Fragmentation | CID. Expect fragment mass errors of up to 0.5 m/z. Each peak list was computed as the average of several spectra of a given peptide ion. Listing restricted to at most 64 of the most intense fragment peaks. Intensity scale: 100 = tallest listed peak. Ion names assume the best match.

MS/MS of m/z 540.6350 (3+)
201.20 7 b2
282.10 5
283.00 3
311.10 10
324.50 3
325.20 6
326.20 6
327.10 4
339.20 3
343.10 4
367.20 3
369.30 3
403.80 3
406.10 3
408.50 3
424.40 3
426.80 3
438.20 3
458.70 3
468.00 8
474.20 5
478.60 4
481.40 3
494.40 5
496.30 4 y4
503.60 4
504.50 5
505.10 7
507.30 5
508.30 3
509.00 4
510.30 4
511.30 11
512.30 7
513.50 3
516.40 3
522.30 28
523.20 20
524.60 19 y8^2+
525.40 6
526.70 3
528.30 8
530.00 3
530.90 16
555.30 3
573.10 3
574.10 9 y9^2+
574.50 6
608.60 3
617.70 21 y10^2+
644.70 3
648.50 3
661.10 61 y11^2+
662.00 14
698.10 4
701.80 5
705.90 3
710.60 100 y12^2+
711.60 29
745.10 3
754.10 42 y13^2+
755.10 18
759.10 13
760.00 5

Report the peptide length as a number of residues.
It has 14 residues.

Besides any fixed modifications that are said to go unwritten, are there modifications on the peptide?
No modifications to list.

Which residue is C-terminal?
Arginine [R].

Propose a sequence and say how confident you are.
ISVSSVLQYFHALR
Estimated probability: 0.99

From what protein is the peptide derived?
Transcription factor bye1 (bye1, Q9Y7V2), residues 526 to 539.

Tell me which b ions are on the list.
b2.